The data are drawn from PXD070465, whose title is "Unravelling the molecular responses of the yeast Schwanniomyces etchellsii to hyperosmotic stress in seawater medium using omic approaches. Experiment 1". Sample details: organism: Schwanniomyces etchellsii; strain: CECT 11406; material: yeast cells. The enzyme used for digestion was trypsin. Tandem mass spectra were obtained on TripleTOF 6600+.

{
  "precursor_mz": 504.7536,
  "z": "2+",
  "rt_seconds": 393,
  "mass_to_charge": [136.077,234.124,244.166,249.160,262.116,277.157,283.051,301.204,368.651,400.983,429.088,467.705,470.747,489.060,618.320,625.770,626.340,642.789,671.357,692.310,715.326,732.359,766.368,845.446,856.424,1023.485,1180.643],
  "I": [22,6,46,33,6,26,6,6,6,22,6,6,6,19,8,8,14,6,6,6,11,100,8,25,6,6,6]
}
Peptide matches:
1. YLNSETGPK | strong, 85%
2. YLNDEQVK | very weak, 15%
Modified residues: none | Calculated monoisotopic mass: 1007.4924 Da | Bond coverage: 4 of 8 | Neutral mass: 1007.493 Da
Interpreted peaks, taking the likeliest candidate: Imm-Y (136.077), y2 (244.166), a2 (249.160), b2 (277.157), y6 (618.320), y7-17 (715.326), y7 (732.359), y8 (845.446)